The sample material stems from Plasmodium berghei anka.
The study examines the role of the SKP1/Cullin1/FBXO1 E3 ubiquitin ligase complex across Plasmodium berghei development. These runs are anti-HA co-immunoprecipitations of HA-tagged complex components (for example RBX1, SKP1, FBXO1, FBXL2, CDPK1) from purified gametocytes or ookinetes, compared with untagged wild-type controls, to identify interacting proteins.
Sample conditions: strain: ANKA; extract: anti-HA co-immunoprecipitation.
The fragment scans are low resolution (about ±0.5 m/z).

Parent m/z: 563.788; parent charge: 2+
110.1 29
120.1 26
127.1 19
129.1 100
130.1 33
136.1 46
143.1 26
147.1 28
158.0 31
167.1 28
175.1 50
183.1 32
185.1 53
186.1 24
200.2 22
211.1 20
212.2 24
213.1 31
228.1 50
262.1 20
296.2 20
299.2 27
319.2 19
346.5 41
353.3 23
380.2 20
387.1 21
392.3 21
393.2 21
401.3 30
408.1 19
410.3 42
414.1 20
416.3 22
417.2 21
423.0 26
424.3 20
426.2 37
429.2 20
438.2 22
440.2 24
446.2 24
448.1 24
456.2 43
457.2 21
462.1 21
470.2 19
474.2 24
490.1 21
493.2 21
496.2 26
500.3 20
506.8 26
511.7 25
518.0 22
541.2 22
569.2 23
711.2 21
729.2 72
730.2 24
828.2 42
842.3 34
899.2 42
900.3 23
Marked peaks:
147.1 → y1
262.1 → y2
319.2 → y3
456.2 → y4
569.2 → y5
729.2 → y6
828.2 → y7
899.2 → y8
228.1 → b2
299.2 → b3
129.1 → y1-H2O
438.2 → y4-H2O
211.1 → b2-NH3
380.2 → b4-H2O
541.2 → b5-NH3
200.2 → a2
110.1 → imm H
730.2 → y6 13C
900.3 → y8 13C
Candidate sequences: {"LNAVC(cam)IHGDK": "firm"}
Modified residues: carbamidomethylation on C5
Matched intensity: 35%
Measured neutral mass: 1125.561 Da
Residues the ladder does not order: L1-N2